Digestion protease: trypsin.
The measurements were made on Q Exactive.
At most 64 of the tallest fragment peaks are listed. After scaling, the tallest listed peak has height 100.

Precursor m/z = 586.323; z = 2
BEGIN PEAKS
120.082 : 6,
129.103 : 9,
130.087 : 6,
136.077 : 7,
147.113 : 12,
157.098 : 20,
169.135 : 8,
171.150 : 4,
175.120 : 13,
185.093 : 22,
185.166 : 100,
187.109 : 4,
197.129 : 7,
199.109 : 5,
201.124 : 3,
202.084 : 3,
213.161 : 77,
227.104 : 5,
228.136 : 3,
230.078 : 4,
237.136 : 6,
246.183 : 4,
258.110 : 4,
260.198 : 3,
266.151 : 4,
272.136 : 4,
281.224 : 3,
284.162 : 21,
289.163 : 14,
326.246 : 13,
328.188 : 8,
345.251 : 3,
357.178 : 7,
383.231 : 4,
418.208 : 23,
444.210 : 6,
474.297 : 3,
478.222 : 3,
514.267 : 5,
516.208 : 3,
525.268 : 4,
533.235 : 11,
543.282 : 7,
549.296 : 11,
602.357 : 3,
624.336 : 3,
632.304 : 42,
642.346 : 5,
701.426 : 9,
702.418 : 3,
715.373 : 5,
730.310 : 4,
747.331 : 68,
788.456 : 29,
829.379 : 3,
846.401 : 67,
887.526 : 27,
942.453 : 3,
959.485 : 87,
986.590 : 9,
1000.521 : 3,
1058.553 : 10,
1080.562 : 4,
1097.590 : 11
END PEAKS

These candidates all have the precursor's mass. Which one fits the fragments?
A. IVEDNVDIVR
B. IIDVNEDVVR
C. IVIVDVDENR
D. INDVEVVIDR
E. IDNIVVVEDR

Answer: C
The counts of b and y ions that match are 4 for A, 2 for B, 11 for C, 3 for D and 2 for E.

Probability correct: 99%
Peaks accounted for: 175.12 = y1; 185.17 = a2; 213.16 = b2; 272.14 = y2-NH3; 289.16 = y2; 326.25 = b3; 328.19 = internal IVD; 418.21 = y3; 516.21 = y4-NH3; 533.24 = y4; 632.30 = y5; 730.31 = y6-NH3; 747.33 = y6; 829.38 = y7-NH3; 846.40 = y7; 942.45 = y8-NH3; 959.49 = y8; 1058.55 = y9